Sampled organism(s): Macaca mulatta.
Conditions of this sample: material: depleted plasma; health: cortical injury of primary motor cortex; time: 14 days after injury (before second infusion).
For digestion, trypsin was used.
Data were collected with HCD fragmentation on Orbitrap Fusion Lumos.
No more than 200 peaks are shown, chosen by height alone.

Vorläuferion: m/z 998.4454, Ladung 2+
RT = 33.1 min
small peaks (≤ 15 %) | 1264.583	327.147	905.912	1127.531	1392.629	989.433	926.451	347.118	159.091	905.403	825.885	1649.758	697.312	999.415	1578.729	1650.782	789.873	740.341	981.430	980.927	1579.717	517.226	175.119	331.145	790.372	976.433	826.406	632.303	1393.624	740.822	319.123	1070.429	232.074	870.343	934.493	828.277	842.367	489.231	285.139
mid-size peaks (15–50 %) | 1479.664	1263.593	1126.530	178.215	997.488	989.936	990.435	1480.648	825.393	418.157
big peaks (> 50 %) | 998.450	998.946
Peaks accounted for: 175.119 (y1), 697.312 (y5), 825.393 (y6), 926.451 (y7), 1126.530 (y9), 1263.593 (y10), 632.303 (y10²⁺), 1392.629 (y11), 1479.664 (y12), 740.341 (y12²⁺), 1578.729 (y13), 789.873 (y13²⁺), 1649.758 (y14), 905.403 (y15²⁺), 347.118 (b2), 418.157 (b3), 517.226 (b4), 870.343 (b7), 1070.429 (b9), 319.123 (a2), 489.231 (a4), 989.433 (p-H2O²⁺), 989.936 (p-NH3²⁺), 232.074 (internal C(+57.02)A), 331.145 (internal C(+57.02)AV), 159.091 (imm(W)), 790.372 (y13²⁺ iso1), 905.912 (y15²⁺ iso1), 990.435 (p-NH3²⁺ iso1), 1127.531 (y9 iso1), 1393.624 (y11 iso1)
Rank 1: WC(+57.02)AVSEHEATKC(+57.02)QSFR
Probability: 99%
Modifications: carbamidomethylation on C2 and carbamidomethylation on C12; Elemental formula: C84H126N26O27S2; Matched intensity: 49%; Cleavages seen: 11 of 15; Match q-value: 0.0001; Order not fixed by the main ion series: E8-A9, C12-F15